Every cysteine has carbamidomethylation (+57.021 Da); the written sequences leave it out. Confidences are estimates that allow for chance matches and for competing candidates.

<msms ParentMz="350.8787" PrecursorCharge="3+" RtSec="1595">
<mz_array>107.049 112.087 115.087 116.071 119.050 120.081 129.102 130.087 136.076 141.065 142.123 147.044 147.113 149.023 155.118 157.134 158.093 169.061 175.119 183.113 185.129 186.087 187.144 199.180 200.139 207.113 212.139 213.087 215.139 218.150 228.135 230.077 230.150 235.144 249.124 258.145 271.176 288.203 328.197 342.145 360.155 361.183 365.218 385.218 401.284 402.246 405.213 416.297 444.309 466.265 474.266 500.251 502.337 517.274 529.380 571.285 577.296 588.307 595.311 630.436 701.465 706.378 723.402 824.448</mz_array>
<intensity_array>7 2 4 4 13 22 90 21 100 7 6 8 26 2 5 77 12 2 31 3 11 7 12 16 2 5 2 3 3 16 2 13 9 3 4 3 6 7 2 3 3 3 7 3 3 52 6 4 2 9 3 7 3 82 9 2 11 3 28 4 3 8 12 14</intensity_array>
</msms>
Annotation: 147.113 [y1], 218.150 [y2], 365.218 [y3], 183.113 [y3++], 466.265 [y4], 595.311 [y5], 723.402 [y6], 824.448 [y7], 129.102 [y1-H2O], 130.087 [y1-NH3], 200.139 [y2-H2O], 577.296 [y5-H2O], 706.378 [y6-NH3], 199.180 [a2], 120.081 [immonium F]
Top candidate: IITKETFAK [firm, 99%]
Cleavages seen: 7 of 8
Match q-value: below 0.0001
From protein: 4-phosphoerythronate dehydrogenase (pdxB, A0A0B7GX89)
Residues: 215-223
Order not shown by the fragments: none

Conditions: Recorded for this sample: material: cell pellet. Digestion was done with trypsin. For these measurements the instrument was Q Exactive.